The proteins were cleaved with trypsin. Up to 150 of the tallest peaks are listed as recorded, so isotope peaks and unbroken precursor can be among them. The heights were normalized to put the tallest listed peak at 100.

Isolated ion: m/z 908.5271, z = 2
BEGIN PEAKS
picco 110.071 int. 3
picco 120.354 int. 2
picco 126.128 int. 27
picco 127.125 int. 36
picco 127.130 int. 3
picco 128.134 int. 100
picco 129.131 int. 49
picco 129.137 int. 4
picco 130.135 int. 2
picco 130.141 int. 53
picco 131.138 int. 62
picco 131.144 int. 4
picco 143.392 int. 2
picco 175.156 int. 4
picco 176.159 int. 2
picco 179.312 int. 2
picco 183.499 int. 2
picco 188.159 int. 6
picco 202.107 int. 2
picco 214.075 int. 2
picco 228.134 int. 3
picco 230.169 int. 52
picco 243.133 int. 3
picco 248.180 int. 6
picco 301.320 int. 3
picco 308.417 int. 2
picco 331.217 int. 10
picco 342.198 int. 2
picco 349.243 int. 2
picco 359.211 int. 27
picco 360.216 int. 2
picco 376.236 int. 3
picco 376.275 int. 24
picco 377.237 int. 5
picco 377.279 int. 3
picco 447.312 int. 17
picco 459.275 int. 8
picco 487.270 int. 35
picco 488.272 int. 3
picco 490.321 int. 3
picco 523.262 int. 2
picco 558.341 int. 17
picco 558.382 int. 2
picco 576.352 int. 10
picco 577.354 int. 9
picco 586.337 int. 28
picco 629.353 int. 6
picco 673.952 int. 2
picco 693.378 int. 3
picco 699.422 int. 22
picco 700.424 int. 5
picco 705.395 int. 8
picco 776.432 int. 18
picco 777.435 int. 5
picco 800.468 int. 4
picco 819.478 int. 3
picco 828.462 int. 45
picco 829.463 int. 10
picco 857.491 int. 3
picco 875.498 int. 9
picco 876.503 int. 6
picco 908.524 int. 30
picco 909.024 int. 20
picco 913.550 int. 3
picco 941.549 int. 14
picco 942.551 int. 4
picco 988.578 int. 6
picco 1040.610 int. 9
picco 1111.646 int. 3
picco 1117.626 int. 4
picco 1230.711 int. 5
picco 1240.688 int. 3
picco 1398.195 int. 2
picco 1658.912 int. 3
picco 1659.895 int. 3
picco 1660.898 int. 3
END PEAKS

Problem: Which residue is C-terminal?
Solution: K = lysine.

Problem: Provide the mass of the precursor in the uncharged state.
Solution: Taking the proton mass 1.00728 off the m/z and then multiplying by 2 gives 1815.040 Da.

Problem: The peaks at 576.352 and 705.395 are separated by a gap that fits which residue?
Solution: The gap equals 129.043 and corresponds to glutamate (E), which has a residue mass of 129.043.

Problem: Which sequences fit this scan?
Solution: (+229.16)-EQVLEIVAEEAK(+229.16)
P(correct): 0.99

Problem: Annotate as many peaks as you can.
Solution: tag reporter 128.134 | tag reporter 131.138 | tag reporter 130.141 | intact tag 230.169 | tag reporter 129.131 | b5 828.462 | tag reporter 127.125 | b2 487.270 | precursor++ 908.524 | b3 586.337 | b1 359.211 | tag reporter 126.128 | y1 376.275 | b4 699.422 | precursor++ iso1 909.024 | y5 776.432 | y2 447.312 | a3 558.341 | b6 941.549 | b5 iso1 829.463 | y3 576.352 | a1 331.217 | b7 1040.610 | y6 875.498 | a2 459.275 | y4 705.395 | y6 iso1 876.503 | y7 988.578 | y9 1230.711 | b4 iso1 700.424 | y5 iso1 777.435 | a5 800.468 | b6 iso1 942.551 | tag reporter 131.144 | y8 1117.626 | tag reporter 129.137 | a6 913.550 | b8 1111.646 | b9 1240.688 | tag reporter 127.130 | b2 iso1 488.272 | internal LE 243.133 | internal QV 228.134 | y1 iso1 377.279 | y6-H2O 857.491 | tag reporter 130.135 | b1 iso1 360.216 | internal VLE 342.198

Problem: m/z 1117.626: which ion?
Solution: The peak at m/z 1117.626 is y8: the last 8 residues (EIVAEEAK), charge 1+.

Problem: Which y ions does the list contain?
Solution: y1, y2, y3, y4, y5, y6, y7, y8 and y9.

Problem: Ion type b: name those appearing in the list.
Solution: b1, b2, b3, b4, b5, b6, b7, b8 and b9.

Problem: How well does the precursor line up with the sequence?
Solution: Since the calculated m/z is 908.5270, the error works out to +0.1 ppm.